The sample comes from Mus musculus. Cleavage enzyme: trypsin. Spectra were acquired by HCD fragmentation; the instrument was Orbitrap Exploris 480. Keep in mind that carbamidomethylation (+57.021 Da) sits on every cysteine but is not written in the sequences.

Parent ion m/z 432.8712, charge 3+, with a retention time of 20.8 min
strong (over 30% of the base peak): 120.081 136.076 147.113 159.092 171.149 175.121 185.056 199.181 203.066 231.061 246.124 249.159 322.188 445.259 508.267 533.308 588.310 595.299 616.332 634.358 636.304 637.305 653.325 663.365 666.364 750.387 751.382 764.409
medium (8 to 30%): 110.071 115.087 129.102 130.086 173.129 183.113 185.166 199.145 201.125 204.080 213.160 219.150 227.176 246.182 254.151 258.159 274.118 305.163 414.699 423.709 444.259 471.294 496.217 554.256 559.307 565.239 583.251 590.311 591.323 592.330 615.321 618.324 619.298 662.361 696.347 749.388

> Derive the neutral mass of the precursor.
The calculation (m/z − 1.00728) × 3 returns 1295.592 Da.

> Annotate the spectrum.
110.071,immonium H
120.081,immonium F
159.092,immonium W
175.121,y1
246.124,y3-NH3++
305.163,y2-NH3
322.188,y2
496.217,b5-H2O
508.267,y3
583.251,b6-H2O
595.299,y4
696.347,y5

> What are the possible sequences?
TTHSSSTSWFR, very strong, 99%

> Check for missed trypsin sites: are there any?
No missed cleavages.

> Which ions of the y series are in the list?
y1, y2, y3, y4 and y5.

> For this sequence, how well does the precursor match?
The m/z should be 432.8704 in theory, so the error is +1.8 ppm.